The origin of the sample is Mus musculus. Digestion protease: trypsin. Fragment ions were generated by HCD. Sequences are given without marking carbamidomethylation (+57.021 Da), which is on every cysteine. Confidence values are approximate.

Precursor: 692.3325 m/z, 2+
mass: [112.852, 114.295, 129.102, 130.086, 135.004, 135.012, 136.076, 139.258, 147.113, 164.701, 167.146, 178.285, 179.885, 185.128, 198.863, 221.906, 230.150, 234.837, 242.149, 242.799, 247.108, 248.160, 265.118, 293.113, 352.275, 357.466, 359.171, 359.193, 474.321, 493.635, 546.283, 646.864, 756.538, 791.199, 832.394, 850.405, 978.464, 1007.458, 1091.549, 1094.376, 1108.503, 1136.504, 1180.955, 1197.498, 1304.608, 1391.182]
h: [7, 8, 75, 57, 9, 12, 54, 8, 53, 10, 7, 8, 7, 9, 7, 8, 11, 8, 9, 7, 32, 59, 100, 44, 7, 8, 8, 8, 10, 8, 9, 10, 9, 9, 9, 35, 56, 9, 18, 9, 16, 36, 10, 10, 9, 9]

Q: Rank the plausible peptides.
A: EYLQGRMEETK - high, 99%

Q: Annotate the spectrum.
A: [(265.118, "a2"), (129.102, "y1-H2O"), (248.160, "y2"), (130.086, "y1-NH3"), (978.464, "y8"), (136.076, "Y immonium"), (147.113, "y1"), (293.113, "b2"), (1136.504, "b9"), (850.405, "y7"), (1091.549, "y9"), (1108.503, "a9"), (230.150, "y2-H2O"), (546.283, "y9++"), (242.149, "LQ internal"), (1007.458, "b8"), (832.394, "y7-H2O"), (359.193, "y3-H2O")]

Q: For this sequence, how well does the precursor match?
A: Calculated m/z: 692.3323; error: +0.3 ppm.

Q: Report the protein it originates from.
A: Protein FAM210A (Fam210a, Q8BGY7), residues 231 to 241.